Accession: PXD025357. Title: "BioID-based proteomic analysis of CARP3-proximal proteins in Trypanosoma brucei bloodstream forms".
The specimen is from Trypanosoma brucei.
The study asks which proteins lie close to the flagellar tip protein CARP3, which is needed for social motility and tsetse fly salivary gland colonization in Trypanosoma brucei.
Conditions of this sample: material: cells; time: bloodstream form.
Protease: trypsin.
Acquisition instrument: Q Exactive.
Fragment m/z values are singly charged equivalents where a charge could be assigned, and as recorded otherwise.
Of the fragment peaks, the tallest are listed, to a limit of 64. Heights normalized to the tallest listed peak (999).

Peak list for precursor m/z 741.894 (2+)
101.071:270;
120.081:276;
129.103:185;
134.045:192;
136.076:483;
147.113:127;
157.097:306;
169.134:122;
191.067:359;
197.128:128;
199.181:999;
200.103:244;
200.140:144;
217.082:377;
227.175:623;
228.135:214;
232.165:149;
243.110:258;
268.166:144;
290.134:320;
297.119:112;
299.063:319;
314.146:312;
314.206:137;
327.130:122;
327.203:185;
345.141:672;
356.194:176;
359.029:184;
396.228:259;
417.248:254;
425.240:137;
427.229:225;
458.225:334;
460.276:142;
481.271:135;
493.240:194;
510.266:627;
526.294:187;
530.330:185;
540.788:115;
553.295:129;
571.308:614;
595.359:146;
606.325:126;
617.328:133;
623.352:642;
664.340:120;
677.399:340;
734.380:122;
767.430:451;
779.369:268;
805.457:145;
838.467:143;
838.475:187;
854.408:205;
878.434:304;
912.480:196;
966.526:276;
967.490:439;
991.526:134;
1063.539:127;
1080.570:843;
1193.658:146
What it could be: {"LISEQPVAQNLVGD": "near certain, 99%"}
PTMs: none
Formula: C64H107N17O23
Theoretical neutral mass: 1481.7726 Da
Cleavages seen: 10 of 13
Protein: Variant surface glycoprotein MITAT 1.2 (P26332)
Position in protein: 341-354
Species: Trypanosoma brucei
Observed mass: 1481.773 Da
Stretches of unproven order: E4-Q5, P6-V7
Assigned peaks: 101.071 [Imm-Q]; 134.045 [y1]; 191.067 [y2]; 199.181 [a2]; 227.175 [b2]; 268.166 [PVA internal]; 290.134 [y3]; 314.146 [AQN internal]; 314.206 [b3]; 327.130 [SEQ-H2O internal]; 327.203 [NLV internal]; 345.141 [SEQ internal]; 356.194 [QNL internal]; 425.240 [b4-H2O]; 427.229 [AQNL internal]; 458.225 [ISEQ internal]; 510.266 [PVAQN internal]; 553.295 [b5-H2O]; 571.308 [b5]; 623.352 [PVAQNL internal]; 767.430 [b7]; 838.467 [b8]; 912.480 [y9]; 966.526 [b9]; 1063.539 [b10-NH3]; 1080.570 [b10]; 1193.658 [b11]